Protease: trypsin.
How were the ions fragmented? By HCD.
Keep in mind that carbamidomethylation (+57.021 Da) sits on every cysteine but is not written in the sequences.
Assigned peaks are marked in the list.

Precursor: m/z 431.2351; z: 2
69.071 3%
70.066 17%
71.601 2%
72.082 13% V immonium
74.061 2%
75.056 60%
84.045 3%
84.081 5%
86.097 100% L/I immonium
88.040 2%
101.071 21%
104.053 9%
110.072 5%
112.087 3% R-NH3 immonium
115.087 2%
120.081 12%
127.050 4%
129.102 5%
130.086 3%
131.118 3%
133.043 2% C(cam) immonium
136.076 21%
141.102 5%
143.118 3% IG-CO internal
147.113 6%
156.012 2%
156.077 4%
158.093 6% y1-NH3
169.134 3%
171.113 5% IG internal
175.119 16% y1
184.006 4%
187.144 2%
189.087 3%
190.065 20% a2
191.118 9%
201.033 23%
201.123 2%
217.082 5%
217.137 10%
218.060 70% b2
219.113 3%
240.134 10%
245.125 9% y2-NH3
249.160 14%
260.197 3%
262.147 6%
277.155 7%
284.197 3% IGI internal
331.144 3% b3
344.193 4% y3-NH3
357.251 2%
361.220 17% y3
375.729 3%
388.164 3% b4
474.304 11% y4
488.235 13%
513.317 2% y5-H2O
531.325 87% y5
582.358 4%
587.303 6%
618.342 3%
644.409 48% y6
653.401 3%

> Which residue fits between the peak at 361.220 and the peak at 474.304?
Here the gap is 113.084, a match for leucine or isoleucine (L/I) with its residue mass of 113.084.

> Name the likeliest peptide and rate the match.
GCIGIVSR (almost certain, 99%)

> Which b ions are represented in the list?
b2, b3 and b4.